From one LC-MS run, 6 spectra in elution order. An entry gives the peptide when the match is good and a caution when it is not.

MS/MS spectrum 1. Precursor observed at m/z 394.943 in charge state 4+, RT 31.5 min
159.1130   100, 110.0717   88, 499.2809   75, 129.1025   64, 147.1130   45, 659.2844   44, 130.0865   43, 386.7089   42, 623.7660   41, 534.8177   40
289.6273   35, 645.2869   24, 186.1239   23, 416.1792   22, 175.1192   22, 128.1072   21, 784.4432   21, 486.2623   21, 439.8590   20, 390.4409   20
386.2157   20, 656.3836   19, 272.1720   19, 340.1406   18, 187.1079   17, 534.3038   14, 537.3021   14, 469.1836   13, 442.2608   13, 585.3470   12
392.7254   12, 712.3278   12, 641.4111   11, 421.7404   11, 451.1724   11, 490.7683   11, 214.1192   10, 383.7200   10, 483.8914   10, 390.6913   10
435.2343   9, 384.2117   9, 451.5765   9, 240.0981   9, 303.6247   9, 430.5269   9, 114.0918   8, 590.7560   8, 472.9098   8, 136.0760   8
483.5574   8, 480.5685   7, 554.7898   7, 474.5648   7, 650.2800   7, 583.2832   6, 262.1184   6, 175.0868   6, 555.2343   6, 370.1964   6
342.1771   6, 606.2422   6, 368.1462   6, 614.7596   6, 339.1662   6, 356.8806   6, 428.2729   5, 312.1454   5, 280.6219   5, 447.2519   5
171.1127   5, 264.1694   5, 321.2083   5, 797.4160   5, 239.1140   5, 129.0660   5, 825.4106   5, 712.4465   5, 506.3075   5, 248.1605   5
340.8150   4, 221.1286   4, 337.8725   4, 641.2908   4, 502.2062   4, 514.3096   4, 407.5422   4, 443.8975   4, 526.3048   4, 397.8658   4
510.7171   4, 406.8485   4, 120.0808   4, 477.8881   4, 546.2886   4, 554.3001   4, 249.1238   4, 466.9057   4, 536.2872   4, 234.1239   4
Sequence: HW[Oxidation]EHEERPEAIK, 0.70 / H[Oxidation]WEHEERPEAIK, 0.05 / anything else, 0.25
Matched peaks for the first candidate: {"imm H": 110.0717, "y(1)-18": 129.1025, "y(1)-17": 130.0865, "y(1)": 147.1130, "b(4)^2+": 303.6247, "a(2)": 312.1454, "b(2)": 340.1406, "b(7)^3+": 340.8150, "b(5)^2+": 368.1462, "y(9)^3+": 370.1964, "prec-18^4+": 390.4409, "prec-18^4+ 13C": 390.6913, "b(9)^3+": 416.1792, "y(7)^2+": 421.7404, "b(10)^3+": 439.8590, "b(3)-18": 451.1724, "b(3)": 469.1836, "y(11)^3+": 480.5685, "y(8)^2+": 486.2623, "b(7)-17^2+": 502.2062, "b(7)^2+": 510.7171, "y(9)^2+": 554.7898, "b(4)": 606.2422, "b(9)-18^2+": 614.7596, "b(9)^2+": 623.7660, "b(10)-18^2+": 650.2800, "b(10)^2+": 659.2844}

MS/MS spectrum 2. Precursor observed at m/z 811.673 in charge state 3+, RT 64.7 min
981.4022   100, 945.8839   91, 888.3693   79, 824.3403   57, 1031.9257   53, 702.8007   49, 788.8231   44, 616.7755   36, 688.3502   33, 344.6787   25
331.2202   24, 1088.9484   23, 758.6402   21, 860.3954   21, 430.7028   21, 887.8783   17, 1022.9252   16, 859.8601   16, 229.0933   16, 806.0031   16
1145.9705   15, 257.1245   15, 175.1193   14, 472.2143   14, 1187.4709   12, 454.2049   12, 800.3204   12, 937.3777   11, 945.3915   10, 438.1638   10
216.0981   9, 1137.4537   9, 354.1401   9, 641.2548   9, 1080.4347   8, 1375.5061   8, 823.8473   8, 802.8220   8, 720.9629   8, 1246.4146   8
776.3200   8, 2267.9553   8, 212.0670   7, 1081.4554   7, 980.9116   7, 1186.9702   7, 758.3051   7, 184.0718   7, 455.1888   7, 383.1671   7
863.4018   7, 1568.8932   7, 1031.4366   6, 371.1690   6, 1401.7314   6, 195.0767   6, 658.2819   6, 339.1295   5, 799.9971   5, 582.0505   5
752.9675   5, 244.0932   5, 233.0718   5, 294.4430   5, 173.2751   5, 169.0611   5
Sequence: AANNTADGAAGDGDWADGN[Deamidated]GNADRR, 0.98
Monoisotopic mass: 2431.9973 Da
From protein: Protein lingerer (lig, Q86S05)
Matched peaks: {"y(1)": 175.1193, "int. NT": 216.0981, "int. NN": 229.0933, "int. ADG": 244.0932, "b(3)": 257.1245, "y(2)": 331.2202, "y(6)^2+": 344.6787, "b(4)-17": 354.1401, "b(4)": 371.1690, "y(8)^2+": 430.7028, "b(5)-18": 454.2049, "b(5)-17": 455.1888, "b(5)": 472.2143, "y(11)^2+": 616.7755, "b(7)-17": 641.2548, "b(7)": 658.2819, "y(6)": 688.3502, "y(13)^2+": 702.8007, "y(15)^2+": 788.8231, "prec-17^3+": 806.0031, "y(16)^2+": 824.3403, "y(17)^2+": 859.8601, "y(8)": 860.3954, "y(18)^2+": 888.3693, "y(19)-17^2+": 937.3777, "y(19)^2+": 945.8839, "y(20)^2+": 981.4022, "y(21)-18^2+": 1022.9252, "y(21)^2+": 1031.9257, "y(22)-17^2+": 1080.4347, "y(22)^2+": 1088.9484, "y(23)-17^2+": 1137.4537, "y(23)^2+": 1145.9705}

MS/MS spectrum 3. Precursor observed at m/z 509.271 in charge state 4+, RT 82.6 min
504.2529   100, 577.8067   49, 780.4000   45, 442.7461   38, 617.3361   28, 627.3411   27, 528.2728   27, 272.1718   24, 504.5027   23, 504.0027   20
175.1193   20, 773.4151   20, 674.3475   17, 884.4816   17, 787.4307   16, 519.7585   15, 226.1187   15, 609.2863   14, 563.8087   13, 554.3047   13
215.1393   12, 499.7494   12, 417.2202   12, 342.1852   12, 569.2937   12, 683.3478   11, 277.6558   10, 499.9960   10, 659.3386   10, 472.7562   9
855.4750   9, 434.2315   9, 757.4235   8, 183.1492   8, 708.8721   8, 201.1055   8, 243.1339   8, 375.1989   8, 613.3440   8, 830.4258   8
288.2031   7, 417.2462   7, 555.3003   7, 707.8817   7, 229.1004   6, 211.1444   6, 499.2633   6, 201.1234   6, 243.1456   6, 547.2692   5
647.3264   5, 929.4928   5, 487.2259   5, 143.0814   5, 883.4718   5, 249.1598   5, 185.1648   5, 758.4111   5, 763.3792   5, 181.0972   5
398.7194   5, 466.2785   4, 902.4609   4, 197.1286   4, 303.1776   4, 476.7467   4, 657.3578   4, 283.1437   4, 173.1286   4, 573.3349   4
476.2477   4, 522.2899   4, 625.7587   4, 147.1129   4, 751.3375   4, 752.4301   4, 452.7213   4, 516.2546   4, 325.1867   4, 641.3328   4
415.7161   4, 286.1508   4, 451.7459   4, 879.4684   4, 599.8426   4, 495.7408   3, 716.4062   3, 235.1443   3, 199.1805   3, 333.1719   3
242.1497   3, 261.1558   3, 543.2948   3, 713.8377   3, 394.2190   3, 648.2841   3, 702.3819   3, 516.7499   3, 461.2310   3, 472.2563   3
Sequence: KLEEKSDPQVVYLSNQR as its M+1 isotope, 0.99
Monoisotopic mass: 2032.0589 Da
From protein: Tubulin-specific chaperone D (Tbcd, Q9VQ78)
Matched peaks: {"y(1)": 175.1193, "y(2)-17": 286.1508, "y(2)": 303.1776, "int. PQV": 325.1867, "b(7)^2+": 415.7161, "y(3)": 417.2202, "y(4)-17": 487.2259, "y(4)": 504.2529, "b(9)-17^2+": 519.7585, "b(9)^2+": 528.2728, "b(10)-17^2+": 569.2937, "b(10)^2+": 577.8067, "y(5)": 617.3361, "b(11)^2+": 627.3411, "b(12)^2+": 708.8721, "y(6)-17": 763.3792, "y(6)": 780.4000, "b(7)": 830.4258, "y(7)": 879.4684}

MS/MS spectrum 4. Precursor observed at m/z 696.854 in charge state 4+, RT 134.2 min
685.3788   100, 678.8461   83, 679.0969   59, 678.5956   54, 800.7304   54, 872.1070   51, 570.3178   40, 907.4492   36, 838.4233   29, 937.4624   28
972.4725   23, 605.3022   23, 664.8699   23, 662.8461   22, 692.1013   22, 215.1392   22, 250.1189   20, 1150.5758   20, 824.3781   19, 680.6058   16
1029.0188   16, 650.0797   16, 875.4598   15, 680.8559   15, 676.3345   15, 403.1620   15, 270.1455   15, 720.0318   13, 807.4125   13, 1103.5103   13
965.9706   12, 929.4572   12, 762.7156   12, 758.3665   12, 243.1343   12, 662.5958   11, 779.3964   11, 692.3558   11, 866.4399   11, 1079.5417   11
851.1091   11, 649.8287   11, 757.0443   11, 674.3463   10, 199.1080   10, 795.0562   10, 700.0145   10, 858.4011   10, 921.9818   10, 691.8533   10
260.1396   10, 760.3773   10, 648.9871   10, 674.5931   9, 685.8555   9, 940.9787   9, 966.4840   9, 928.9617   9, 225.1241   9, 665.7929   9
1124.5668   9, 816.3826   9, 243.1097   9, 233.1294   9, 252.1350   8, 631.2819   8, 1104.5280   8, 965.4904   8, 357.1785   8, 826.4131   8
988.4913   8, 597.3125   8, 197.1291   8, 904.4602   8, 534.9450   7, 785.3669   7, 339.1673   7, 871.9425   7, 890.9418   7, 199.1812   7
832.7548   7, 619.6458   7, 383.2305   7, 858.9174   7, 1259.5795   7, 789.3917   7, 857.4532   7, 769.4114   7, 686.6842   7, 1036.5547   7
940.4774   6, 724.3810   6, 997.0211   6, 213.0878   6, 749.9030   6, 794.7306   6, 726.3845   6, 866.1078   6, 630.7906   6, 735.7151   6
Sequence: APTLNQTLSNEDKM[Oxidation]LRPGDPGWVAR as its M+2 isotope, 0.90 / APTLNQTLSNEDKMLRP[Oxidation]GDPGWVAR as its M+2 isotope, 0.05
Monoisotopic mass: 2781.3868 Da
Matched peaks for the first candidate: {"b(3)-18": 252.1350, "b(3)": 270.1455, "b(4)": 383.2305, "y(16)^3+": 619.6458, "y(24)^4+": 678.5956, "y(24)^4+ 13C": 678.8461, "y(24)^4+ 13C2": 679.0969, "y(6)": 685.3788, "y(12)^2+": 685.8555, "prec-18^4+": 691.8533, "prec-17^4+": 692.1013, "prec-17^4+ 13C": 692.3558, "b(19)^3+": 700.0145, "y(19)^3+": 720.0318, "b(7)": 726.3845, "y(13)^2+": 749.9030, "y(20)^3+": 762.7156, "y(21)^3+": 800.7304, "y(14)^2+": 807.4125, "y(22)^3+": 838.4233, "y(15)^2+": 871.9425, "y(23)^3+": 872.1070, "y(24)^3+": 904.4602, "y(16)^2+": 928.9617, "y(16)^2+ 13C": 929.4572, "y(9)-17": 937.4624, "y(17)-64^2+": 940.4774, "y(17)-64^2+ 13C": 940.9787, "y(17)^2+": 972.4725, "y(18)-64^2+": 997.0211, "y(18)^2+": 1029.0188, "y(19)^2+": 1079.5417}

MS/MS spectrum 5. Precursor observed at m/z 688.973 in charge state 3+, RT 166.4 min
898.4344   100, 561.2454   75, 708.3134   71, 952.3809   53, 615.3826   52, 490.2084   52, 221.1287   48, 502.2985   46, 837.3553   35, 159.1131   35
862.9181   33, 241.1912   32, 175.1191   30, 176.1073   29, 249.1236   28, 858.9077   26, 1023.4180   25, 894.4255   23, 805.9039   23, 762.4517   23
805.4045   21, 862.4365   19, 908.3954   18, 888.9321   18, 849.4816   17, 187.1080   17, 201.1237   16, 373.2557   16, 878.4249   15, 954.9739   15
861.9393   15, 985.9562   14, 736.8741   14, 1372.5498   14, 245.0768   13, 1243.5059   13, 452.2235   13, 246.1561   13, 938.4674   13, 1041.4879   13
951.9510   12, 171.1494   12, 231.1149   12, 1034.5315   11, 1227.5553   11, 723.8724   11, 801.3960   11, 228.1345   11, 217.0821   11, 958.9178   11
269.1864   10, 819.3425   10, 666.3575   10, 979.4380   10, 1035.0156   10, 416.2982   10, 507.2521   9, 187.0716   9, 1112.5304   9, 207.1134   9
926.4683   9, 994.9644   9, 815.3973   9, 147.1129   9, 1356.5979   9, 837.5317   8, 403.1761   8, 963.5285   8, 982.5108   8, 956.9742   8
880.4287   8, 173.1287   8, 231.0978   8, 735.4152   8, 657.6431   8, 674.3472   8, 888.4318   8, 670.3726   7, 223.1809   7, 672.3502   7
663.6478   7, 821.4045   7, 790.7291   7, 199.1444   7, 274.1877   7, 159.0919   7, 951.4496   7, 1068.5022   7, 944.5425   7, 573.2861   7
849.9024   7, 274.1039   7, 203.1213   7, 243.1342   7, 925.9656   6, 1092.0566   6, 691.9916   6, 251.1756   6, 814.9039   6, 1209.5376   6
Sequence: FTSDKLEGYADEFASC[Nethylmaleimide]R as its M+1 isotope, 0.99
Monoisotopic mass: 2062.8942 Da
Matched peaks: {"y(1)": 175.1191, "a(2)": 221.1287, "b(2)-18": 231.1149, "b(2)": 249.1236, "y(2)": 403.1761, "y(3)": 490.2084, "y(4)": 561.2454, "b(6)-18": 674.3472, "y(5)": 708.3134, "y(6)-18": 819.3425, "b(7)": 821.4045, "y(6)": 837.3553, "b(8)": 878.4249, "y(15)^2+": 908.3954, "y(7)": 952.3809, "y(16)^2+": 958.9178, "y(8)": 1023.4180, "b(9)": 1041.4879, "b(10)": 1112.5304, "b(11)-18": 1209.5376, "b(11)": 1227.5553, "y(10)": 1243.5059, "b(12)": 1356.5979, "y(11)": 1372.5498}

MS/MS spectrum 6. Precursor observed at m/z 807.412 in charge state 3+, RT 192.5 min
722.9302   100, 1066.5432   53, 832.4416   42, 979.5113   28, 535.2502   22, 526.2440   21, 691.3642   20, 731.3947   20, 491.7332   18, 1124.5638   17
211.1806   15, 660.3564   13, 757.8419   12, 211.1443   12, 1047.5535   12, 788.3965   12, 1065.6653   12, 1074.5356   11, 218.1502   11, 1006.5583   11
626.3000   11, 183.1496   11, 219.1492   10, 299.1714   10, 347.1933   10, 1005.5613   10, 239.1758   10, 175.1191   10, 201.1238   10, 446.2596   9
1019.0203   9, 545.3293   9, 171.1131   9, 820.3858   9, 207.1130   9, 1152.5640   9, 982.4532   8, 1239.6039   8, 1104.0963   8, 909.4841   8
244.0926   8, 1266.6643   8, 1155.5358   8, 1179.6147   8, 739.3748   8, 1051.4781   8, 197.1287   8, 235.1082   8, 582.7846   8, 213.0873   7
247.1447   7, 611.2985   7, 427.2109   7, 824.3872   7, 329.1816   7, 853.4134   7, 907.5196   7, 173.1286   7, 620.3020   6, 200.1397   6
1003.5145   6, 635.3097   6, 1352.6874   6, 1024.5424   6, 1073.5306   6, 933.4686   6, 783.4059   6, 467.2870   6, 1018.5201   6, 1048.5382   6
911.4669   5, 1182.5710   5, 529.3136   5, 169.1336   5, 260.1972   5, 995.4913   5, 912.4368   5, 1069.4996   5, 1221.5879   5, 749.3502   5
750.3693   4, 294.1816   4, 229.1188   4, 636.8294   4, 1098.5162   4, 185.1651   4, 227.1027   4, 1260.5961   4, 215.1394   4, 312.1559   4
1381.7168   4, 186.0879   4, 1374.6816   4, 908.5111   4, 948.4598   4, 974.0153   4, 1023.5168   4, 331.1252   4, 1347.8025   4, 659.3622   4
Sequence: GLPDQREINESLSFTADVVEAK as its M+2 isotope, 0.99
Monoisotopic mass: 2417.2074 Da
From protein: SD03094p (mop, Q960G3)
Matched peaks: {"b(2)": 171.1131, "y(2)-18": 200.1397, "y(2)-17": 201.1238, "y(2)": 218.1502, "y(3)-18": 329.1816, "int. NES": 331.1252, "y(3)": 347.1933, "y(4)": 446.2596, "y(5)": 545.3293, "b(11)-18^2+": 611.2985, "b(11)^2+": 620.3020, "y(6)": 660.3564, "y(7)": 731.3947, "int. PDQREI": 739.3748, "y(8)": 832.4416, "b(8)": 909.4841, "y(9)": 979.5113, "y(18)^2+": 1018.5201, "y(18)^2+ 13C": 1019.0203, "b(9)": 1023.5168, "y(10)-18": 1048.5382, "y(10)": 1066.5432, "y(20)^2+": 1124.5638, "b(10)": 1152.5640, "b(11)-18": 1221.5879, "b(11)": 1239.6039, "y(12)": 1266.6643, "b(12)": 1352.6874}

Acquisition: Species: Drosophila melanogaster. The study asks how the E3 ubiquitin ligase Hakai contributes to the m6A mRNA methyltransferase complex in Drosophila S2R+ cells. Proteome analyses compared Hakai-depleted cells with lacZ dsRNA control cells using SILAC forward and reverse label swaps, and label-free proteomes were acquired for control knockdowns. The sample: strain: S2R+; material: cells; genotype: control knockdown (lacZ dsRNA). Proteins were subjected to digestion with trypsin. Acquisition details: instrument Q Exactive Plus, fragmentation HCD.